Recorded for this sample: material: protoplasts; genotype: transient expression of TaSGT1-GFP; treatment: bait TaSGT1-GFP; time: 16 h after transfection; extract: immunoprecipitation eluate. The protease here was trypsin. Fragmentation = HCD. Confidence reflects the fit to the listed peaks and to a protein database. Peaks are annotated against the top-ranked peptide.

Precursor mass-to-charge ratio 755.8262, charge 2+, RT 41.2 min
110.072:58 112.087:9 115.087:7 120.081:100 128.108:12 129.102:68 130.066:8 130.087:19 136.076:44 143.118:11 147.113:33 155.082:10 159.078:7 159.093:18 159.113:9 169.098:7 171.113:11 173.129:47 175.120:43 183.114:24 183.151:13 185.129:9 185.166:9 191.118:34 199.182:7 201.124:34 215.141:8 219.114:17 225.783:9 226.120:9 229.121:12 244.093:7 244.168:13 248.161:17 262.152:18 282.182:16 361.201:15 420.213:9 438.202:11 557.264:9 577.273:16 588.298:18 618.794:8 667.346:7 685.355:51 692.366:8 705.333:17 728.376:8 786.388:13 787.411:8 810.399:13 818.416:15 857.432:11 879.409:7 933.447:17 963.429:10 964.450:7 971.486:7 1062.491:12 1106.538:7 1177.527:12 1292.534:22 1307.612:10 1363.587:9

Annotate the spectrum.
175.120 -> y(1) +R; 361.201 -> y(2) +W; 577.273 -> y(4) +SE; 705.333 -> y(5) +Q; 818.416 -> y(6) +L; 933.447 -> y(7) +D; 1062.491 -> y(8) +E; 1177.527 -> y(9) +D; 1292.534 -> y(10) +D; 1363.587 -> y(11) +A; 219.114 -> b(2) +FA; 191.118 -> a(2); 112.087 -> R-NH3 immonium; 120.081 -> F immonium; 159.093 -> W immonium

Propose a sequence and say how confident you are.
FADDEDLQSEWR (very strong)

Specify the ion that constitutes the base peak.
Identity of m/z 120.081: F immonium - the immonium ion of phenylalanine.

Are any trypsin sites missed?
Missed sites: 0.

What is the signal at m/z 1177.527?
m/z: 1177.527 | Ion: y(9) | Description: the last 9 residues (DEDLQSEWR), charge 1+

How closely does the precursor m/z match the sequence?
Compared with the calculated m/z (755.8259), the error amounts to +0.4 ppm.